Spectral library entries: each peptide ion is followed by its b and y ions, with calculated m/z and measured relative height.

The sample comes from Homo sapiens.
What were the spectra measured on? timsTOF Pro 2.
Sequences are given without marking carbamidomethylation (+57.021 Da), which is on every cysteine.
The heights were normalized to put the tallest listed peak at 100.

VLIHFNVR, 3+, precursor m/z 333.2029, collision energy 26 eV
336.682 49 y5^2+
388.230 53 y3
535.299 100 y4
672.358 72 y5
724.414 16 b6
785.442 10 y6

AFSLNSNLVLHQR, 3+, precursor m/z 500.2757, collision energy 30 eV
440.236 45 y3
533.272 100 b5
540.799 79 y9^2+
553.320 15 y4
640.857 61 y11^2+
652.389 81 y5
765.473 57 y6
879.516 41 y7
966.548 8 y8
1080.591 34 y9

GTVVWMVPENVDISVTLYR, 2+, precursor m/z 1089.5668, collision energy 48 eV
451.266 84 y3
543.293 60 b5
674.333 35 b6
738.414 69 y6
773.401 100 b7
851.499 53 y7
966.525 81 y8
1405.732 97 y12

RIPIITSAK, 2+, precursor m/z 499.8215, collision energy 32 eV
480.329 57 b4
593.413 80 b5
781.493 69 b7
842.535 35 y8
852.530 100 b8

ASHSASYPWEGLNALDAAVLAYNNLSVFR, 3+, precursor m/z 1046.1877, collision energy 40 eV
322.187 22 y2
421.256 96 y3
508.288 69 y4
542.283 81 y9^2+
598.825 79 y10^2+
621.372 61 y5
683.878 37 y12^2+
700.815 59 b13^2+
704.300 66 b7
735.415 63 y6
736.334 77 b14^2+
833.452 66 y15^2+
849.458 97 y7
850.389 59 b16^2+
885.908 74 b17^2+
921.426 49 b18^2+
970.961 78 b19^2+
987.432 17 b9
1012.521 37 y8
1027.503 100 b20^2+
1063.021 79 b21^2+
1083.558 35 y9
1144.553 90 b22^2+
1173.496 16 b11
1196.642 52 y10
1201.574 61 b23^2+
1217.132 58 y22^2+
1258.596 66 b24^2+
1286.580 26 b12
1295.711 49 y11
1298.663 32 y23^2+
1315.138 34 b25^2+
1358.654 43 b26^2+
1366.748 6 y12
1437.785 57 y13
1552.812 27 y14

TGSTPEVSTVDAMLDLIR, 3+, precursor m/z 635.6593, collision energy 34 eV
288.203 100 y2
347.156 47 b4
401.287 34 y3
516.314 68 y4
573.251 30 b6
629.398 29 y5
672.320 42 b7
759.352 38 b8
760.439 37 y6
831.476 44 y7
860.400 34 b9
873.951 48 y16^2+
946.503 47 y8
1045.571 32 y9
1074.495 9 b11
1145.532 19 b12
1146.619 5 y10
1233.651 13 y11
1504.684 4 b15

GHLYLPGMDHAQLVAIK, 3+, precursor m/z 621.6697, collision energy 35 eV
260.197 22 y2
308.172 20 b3
331.234 30 y3
430.302 3 y4
440.274 28 y8^2+
471.235 17 b4
543.386 25 y5
584.319 58 b5
596.782 27 b11^2+
640.345 100 y12^2+
660.811 46 b12^2+
671.445 21 y6
696.887 60 y13^2+
717.353 25 b13^2+
742.482 29 y7
766.888 26 b14^2+
778.419 27 y14^2+
802.406 25 b15^2+
834.961 50 y15^2+
879.541 13 y8
984.461 31 b9
994.568 18 y9
1125.609 18 y10
1182.630 20 y11
1279.683 22 y12